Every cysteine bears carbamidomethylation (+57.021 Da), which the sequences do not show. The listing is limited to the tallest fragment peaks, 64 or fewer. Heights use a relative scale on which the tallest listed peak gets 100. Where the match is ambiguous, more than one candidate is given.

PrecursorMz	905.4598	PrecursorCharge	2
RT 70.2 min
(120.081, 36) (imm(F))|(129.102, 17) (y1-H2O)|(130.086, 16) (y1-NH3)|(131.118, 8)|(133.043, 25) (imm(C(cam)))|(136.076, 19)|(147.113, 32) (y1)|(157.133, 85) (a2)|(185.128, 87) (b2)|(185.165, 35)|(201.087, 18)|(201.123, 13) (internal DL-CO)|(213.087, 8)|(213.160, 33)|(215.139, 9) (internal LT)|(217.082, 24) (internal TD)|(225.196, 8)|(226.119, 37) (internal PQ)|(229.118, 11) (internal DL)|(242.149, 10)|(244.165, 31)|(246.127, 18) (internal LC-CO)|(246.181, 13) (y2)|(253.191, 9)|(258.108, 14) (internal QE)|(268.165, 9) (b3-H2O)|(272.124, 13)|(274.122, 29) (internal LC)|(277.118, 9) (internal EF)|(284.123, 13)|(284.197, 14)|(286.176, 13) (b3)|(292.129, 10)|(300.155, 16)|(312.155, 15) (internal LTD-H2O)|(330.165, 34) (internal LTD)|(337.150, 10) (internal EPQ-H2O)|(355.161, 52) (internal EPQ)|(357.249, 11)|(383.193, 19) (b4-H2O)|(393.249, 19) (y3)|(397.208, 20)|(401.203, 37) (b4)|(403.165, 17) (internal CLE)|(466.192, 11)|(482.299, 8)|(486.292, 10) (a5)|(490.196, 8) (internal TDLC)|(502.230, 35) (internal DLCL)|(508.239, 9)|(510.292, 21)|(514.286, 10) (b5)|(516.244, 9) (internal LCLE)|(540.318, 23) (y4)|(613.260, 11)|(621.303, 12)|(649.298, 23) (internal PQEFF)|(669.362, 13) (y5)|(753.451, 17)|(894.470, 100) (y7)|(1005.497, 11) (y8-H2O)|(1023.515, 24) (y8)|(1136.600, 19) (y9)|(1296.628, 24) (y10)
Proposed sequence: ALTDLCLEPQEFFVK
P(correct): 99%
Not ruled out: none
Modified residues: only the fixed ones; Elemental formula: C83H128N18O25S; Precursor error: +1.8 ppm; Bonds covered: 12 of 14; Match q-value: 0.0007; Protein: Photosystem II extrinsic protein O (psbO, P11472); Location: 67-81; Measured neutral mass: 1808.905 Da; Termini: one end was not made by the enzyme; Residues the ladder does not order: A1-L2, P9-Q10

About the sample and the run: Source organism: Synechococcus elongatus PCC 7942 = FACHB-805. Experimental condition: strain: PCC 7942; material: isolated thylakoid membranes; genotype: wild type; medium: BG11; treatment: growth light (40 µmol photons m-2 s-1); time: 14 days. Peptides were generated by digestion with trypsin. What were the spectra measured on? Q Exactive.